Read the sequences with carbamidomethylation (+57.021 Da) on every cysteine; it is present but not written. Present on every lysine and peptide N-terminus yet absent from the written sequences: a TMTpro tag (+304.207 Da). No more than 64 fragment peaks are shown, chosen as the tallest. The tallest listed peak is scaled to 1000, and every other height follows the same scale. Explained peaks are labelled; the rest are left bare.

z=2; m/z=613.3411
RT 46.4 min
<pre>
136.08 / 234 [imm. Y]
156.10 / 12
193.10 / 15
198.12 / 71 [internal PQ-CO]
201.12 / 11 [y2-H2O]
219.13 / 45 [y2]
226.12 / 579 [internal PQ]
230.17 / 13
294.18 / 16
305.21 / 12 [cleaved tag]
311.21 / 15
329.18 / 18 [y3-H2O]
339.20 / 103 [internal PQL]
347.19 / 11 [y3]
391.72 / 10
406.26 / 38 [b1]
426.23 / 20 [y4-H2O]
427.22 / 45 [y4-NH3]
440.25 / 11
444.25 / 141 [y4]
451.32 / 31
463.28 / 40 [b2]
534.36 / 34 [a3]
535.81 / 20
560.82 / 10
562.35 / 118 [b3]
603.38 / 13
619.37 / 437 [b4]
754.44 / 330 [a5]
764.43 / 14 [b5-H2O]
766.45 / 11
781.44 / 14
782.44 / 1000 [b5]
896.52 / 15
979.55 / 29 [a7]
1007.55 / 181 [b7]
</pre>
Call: TGVGYPQLS
How sure: 0.99
Calculated mass: 1224.6675 Da; Intensity explained: 94%; Measured neutral mass: 1224.668 Da

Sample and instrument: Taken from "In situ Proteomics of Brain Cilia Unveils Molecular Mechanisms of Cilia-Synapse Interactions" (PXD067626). Sample source (organism): Mus musculus. Recorded for this sample: extract: streptavidin-enriched biotinylated proteins; fraction: fraction 5. Protease: trypsin. Precursor fragmentation: HCD.